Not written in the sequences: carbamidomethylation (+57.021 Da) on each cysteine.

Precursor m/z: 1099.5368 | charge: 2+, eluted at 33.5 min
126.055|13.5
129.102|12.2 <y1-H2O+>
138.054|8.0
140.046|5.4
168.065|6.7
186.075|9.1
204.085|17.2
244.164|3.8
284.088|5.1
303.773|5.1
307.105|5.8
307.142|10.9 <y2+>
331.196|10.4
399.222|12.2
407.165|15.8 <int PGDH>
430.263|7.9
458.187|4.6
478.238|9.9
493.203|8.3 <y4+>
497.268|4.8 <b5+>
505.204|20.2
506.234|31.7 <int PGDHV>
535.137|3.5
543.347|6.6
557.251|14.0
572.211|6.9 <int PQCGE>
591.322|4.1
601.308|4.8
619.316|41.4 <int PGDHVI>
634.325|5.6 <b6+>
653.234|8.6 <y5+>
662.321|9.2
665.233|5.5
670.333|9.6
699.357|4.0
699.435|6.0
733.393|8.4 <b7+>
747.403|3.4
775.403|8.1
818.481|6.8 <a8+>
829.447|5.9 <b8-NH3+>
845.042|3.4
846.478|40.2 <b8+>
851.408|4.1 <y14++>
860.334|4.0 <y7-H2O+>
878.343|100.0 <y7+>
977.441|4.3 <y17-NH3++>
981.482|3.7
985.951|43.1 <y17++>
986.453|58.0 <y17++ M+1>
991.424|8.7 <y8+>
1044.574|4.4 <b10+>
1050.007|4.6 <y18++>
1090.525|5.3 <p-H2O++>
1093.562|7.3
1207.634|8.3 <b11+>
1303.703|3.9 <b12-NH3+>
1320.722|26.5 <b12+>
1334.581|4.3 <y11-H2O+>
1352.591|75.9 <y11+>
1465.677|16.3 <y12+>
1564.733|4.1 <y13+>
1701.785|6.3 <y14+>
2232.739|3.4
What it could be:
1. VKPGDHVIPTYIPQCGECK (very strong)
Formula: C96H152N26O29S2 | Monoisotopic mass: 2197.0660 Da | Precursor error: -3.2 ppm | Explained intensity: 71% | Neutral mass: 2197.059 Da | Order taken from the database: P3-D5, P9-T10, P13-Q14, G16-E17, C18-K19

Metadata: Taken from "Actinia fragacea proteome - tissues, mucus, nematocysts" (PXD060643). The sample material stems from Actinia fragacea. Sample details: extract: SDT buffer protein extract, trypsin digest. Proteins were cut into peptides with trypsin. Run on Q Exactive HF.